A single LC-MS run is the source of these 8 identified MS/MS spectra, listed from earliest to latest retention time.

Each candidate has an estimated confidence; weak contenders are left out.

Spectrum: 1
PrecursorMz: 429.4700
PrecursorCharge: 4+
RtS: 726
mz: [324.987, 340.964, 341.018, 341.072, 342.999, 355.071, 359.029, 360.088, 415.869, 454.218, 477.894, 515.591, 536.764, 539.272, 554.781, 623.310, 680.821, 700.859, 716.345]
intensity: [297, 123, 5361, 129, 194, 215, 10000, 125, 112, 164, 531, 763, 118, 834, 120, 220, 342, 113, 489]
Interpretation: VALADHELDRGHPER
Estimated probability: 90%
Bond coverage: 6 of 14
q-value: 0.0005
Fragment annotation: 415.87 y10³⁺ | 454.22 y11³⁺ | 477.89 y12³⁺ | 515.59 y13³⁺ | 539.27 y14³⁺ | 554.78 y9²⁺ | 623.31 y10²⁺ | 680.82 y11²⁺ | 716.35 y12²⁺

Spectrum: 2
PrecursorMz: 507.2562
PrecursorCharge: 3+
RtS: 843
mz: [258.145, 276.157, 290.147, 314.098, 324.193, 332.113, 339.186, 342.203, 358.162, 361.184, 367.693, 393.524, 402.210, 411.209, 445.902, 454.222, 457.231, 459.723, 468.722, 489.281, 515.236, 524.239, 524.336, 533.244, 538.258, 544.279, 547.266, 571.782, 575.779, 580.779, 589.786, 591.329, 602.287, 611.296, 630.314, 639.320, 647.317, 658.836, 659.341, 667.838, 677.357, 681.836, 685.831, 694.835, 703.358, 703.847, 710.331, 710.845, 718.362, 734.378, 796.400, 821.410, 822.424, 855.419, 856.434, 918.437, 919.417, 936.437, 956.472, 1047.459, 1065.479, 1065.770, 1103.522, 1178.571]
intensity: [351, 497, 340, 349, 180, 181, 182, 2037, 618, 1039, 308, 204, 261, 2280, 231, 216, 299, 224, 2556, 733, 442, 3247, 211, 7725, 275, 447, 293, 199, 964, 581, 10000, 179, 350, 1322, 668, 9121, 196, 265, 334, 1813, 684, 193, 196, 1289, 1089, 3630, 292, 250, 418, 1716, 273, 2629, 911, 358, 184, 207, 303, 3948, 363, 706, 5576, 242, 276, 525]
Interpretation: LEVIEDSGSTKADR
Estimated probability: 99%
Bond coverage: 11 of 13
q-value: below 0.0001
Fragment annotation: 290.15 y2 | 324.19 b3-H2O | 339.19 y6²⁺ | 342.20 b3 | 358.16 internal-IED | 361.18 y3 | 367.69 y7²⁺ | 393.52 y11³⁺ | 411.21 y8²⁺ | 457.23 internal-VIED | 459.72 y9-H2O²⁺ | 468.72 y9²⁺ | 489.28 y4 | 524.24 y10-H2O²⁺ | 533.24 y10²⁺ | 571.78 b11-NH3²⁺ | 580.78 y11-H2O²⁺ | 589.79 y11²⁺ | 630.31 y12-H2O²⁺ | 639.32 y12²⁺ | 659.34 y6-H2O | 677.36 y6 | 694.84 y13-H2O²⁺ | 703.85 y13²⁺ | 734.38 y7 | 821.41 y8 | 918.44 y9-H2O | 919.42 y9-NH3 | 936.44 y9 | 1047.46 y10-H2O | 1065.48 y10 | 1178.57 y11

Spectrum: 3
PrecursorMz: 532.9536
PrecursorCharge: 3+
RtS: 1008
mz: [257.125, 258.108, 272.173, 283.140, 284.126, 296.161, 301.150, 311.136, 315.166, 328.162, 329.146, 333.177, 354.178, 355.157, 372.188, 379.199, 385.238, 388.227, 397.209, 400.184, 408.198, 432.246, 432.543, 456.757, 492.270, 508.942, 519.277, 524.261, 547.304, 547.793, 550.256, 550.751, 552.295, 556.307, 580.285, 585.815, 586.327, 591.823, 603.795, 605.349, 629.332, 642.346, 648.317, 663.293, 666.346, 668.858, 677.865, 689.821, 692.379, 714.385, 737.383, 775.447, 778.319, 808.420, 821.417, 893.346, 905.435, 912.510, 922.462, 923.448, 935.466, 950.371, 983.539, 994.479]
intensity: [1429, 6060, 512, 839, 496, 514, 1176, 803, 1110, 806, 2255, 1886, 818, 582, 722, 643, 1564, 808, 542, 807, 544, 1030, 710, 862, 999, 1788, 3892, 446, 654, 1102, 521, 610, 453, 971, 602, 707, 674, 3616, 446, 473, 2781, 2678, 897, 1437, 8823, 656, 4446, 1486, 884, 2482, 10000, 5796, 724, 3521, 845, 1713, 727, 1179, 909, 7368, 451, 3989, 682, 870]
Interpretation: EIATAQAHPYVVAAR
Estimated probability: 99%
Bond coverage: 7 of 14
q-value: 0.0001
Fragment annotation: 283.14 internal-TAQ-H2O | 296.16 b3-H2O | 301.15 internal-TAQ | 372.19 internal-ATAQ | 388.23 y7²⁺ | 397.21 b4-H2O | 408.20 internal-AQAH | 456.76 y8²⁺ | 492.27 y9²⁺ | 547.79 y10-NH3²⁺ | 556.31 y10²⁺ | 591.82 y11²⁺ | 642.35 y12²⁺ | 668.86 y13-H2O²⁺ | 677.87 y13²⁺ | 775.45 y7 | 912.51 y8 | 983.54 y9
Likely co-fragmented peptide: AANAAFSVEGK [z=2] - 257.13 b3 | 328.16 b4 | 333.18 y3 | 432.25 y4 | 519.28 y5 | 666.35 y6 | 737.38 y7 | 808.42 y8 | 922.46 y9

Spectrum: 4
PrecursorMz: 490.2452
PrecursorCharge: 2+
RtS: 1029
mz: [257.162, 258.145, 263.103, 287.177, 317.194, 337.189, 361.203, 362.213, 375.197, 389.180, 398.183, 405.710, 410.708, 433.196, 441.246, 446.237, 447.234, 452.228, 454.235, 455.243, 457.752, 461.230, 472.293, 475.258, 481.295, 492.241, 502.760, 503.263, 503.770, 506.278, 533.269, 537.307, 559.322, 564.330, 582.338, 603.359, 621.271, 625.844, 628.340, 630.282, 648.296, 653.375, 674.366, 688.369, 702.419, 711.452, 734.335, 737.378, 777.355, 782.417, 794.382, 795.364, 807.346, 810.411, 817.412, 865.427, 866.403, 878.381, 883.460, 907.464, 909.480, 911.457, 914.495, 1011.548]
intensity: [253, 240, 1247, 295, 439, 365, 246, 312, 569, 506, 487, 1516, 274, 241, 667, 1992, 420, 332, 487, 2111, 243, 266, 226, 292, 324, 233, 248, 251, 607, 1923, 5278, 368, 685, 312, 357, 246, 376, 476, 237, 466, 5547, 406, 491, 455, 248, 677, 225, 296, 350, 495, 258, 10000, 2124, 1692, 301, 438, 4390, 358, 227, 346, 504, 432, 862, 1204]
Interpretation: LAFDSAEAR
Estimated probability: 99%
Bond coverage: 7 of 8
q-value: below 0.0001
Fragment annotation: 263.10 internal-FD | 375.20 y3 | 389.18 y7-H2O²⁺ | 398.18 y7²⁺ | 446.24 y4 | 533.27 y5 | 630.28 y6-H2O | 648.30 y6 | 734.34 b7 | 777.36 y7-H2O | 795.36 y7 | 866.40 y8
Likely co-fragmented peptide: KHASLTGDVPPPPAAPPDVKAEQK [z=5] - 702.42 y6 | 810.41 b8 | 909.48 b9 | 914.50 y8 | 1011.55 y9

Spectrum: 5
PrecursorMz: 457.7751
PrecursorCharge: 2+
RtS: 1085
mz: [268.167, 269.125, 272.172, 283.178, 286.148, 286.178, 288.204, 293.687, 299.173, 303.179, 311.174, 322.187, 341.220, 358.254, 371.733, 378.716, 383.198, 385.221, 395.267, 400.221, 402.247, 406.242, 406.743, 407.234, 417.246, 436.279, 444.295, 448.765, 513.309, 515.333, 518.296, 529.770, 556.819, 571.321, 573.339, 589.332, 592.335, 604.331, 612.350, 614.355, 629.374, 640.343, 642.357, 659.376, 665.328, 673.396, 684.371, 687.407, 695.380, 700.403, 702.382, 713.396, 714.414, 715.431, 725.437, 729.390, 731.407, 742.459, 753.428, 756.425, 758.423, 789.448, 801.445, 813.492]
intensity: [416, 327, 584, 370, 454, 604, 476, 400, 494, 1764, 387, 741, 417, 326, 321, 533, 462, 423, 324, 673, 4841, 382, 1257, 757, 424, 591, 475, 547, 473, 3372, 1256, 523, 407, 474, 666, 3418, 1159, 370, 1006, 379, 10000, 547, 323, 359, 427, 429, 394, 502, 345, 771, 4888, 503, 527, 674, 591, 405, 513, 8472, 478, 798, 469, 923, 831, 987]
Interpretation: TALNIVQR
Estimated probability: 99%
Bond coverage: 6 of 7
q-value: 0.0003
Fragment annotation: 268.17 b3-H2O | 286.15 y2-NH3 | 286.18 b3 | 299.17 internal-ALN | 303.18 y2 | 341.22 internal-LNI | 371.73 y6²⁺ | 383.20 b4-NH3 | 385.22 y3-NH3 | 400.22 b4 | 402.25 y3 | 448.77 precursor-H2O²⁺ | 513.31 b5 | 515.33 y4 | 612.35 y5-NH3 | 629.37 y5 | 725.44 y6-NH3 | 742.46 y6 | 813.49 y7

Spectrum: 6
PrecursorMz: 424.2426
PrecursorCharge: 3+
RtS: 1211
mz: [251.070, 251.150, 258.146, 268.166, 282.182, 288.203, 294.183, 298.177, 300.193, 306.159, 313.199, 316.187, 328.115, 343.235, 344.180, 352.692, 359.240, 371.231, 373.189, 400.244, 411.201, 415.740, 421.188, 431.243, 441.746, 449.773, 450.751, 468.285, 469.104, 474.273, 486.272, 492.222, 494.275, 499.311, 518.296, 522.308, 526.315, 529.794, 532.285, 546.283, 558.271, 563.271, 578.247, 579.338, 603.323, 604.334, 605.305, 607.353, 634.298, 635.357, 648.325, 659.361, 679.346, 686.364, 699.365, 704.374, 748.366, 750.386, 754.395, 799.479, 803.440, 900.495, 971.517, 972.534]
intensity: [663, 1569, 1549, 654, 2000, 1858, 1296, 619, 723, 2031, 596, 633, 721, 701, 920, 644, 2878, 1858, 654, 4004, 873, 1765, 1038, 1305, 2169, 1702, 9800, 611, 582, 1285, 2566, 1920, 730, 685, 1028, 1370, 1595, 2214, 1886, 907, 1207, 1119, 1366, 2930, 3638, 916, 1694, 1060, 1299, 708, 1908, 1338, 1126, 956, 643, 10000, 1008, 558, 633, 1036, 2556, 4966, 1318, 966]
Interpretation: LSVAPVTATHFK
Estimated probability: 99%
Bond coverage: 8 of 11
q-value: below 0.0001
Fragment annotation: 258.15 internal-SVA | 268.17 internal-VAP | 282.18 b3-H2O | 294.18 y2 | 298.18 internal-PVT | 300.19 b3 | 343.24 a4 | 344.18 y6-NH3²⁺ | 352.69 y6²⁺ | 371.23 b4 | 411.20 internal-TATH | 431.24 y3 | 441.75 y8-H2O²⁺ | 450.75 y8²⁺ | 468.29 b5 | 486.27 y9²⁺ | 532.29 y4 | 603.32 y5 | 686.36 y6-H2O | 704.37 y6 | 803.44 y7 | 900.50 y8 | 971.52 y9

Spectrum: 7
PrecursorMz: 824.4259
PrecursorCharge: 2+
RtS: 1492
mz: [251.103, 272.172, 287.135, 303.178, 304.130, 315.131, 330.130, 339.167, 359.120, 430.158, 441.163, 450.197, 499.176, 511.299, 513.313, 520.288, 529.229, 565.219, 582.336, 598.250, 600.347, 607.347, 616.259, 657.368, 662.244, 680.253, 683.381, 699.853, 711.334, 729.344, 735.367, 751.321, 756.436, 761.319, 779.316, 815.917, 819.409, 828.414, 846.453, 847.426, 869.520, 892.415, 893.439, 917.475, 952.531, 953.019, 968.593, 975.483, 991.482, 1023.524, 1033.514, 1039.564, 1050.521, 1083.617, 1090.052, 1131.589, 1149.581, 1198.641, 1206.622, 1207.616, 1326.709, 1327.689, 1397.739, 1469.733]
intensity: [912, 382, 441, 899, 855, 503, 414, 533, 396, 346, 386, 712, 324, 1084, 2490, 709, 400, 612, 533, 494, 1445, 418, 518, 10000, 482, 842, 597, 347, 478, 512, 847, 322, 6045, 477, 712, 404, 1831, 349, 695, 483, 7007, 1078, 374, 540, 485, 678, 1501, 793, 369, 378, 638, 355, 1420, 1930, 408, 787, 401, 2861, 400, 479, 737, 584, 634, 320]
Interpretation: YSAQDDVLVGSPIAGR
Estimated probability: 90%
Bond coverage: 11 of 15
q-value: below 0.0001
Fragment annotation: 251.10 b2 | 287.14 internal-SAQ | 303.18 y3 | 304.13 b3-H2O | 315.13 internal-AQD | 330.13 internal-DDV | 359.12 internal-QDD | 430.16 internal-AQDD | 450.20 b4 | 513.31 y5 | 565.22 b5 | 582.34 y6-H2O | 600.35 y6 | 657.37 y7 | 662.24 b6-H2O | 680.25 b6 | 751.32 a7 | 756.44 y8 | 761.32 b7-H2O | 779.32 b7 | 815.92 precursor-NH3²⁺ | 869.52 y9 | 892.42 b8 | 968.59 y10 | 991.48 b9 | 1083.62 y11 | 1198.64 y12 | 1326.71 y13 | 1397.74 y14

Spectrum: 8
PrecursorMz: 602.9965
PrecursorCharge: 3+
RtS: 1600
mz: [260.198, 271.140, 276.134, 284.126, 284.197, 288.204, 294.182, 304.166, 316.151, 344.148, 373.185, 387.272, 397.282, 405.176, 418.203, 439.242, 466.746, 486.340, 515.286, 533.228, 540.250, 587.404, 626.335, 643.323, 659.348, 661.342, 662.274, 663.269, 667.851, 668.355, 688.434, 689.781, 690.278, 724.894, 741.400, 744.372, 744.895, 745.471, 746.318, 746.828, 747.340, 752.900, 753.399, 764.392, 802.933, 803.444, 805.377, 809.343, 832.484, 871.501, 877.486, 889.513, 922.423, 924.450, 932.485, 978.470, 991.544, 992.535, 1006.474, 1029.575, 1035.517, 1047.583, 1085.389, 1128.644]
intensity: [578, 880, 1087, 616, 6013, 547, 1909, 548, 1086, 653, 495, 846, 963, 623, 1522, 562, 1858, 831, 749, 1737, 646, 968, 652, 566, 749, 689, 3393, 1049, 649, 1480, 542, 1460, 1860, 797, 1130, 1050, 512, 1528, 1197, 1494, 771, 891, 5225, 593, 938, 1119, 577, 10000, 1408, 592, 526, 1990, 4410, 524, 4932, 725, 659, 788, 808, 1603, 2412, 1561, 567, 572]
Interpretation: AQASVGFVGTGSGTTVVLR
Estimated probability: 99%
Bond coverage: 8 of 18
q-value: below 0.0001
Fragment annotation: 271.14 b3 | 288.20 y2 | 387.27 y3 | 486.34 y4 | 515.29 y11-H2O²⁺ | 643.32 b7-H2O | 688.43 y6 | 832.48 y8 | 871.50 y9-H2O | 889.51 y9 | 1029.58 y11-H2O | 1047.58 y11 | 1128.64 y12-H2O

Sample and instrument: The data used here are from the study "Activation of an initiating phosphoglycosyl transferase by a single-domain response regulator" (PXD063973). Species sampled: Myxococcus xanthus DK 1622. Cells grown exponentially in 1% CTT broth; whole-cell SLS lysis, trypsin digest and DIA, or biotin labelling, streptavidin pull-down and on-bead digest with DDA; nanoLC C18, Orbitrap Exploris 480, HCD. Sample conditions: strain: DK1622 background; material: cells. Digest: trypsin. Data were collected with HCD fragmentation on Orbitrap Exploris 480.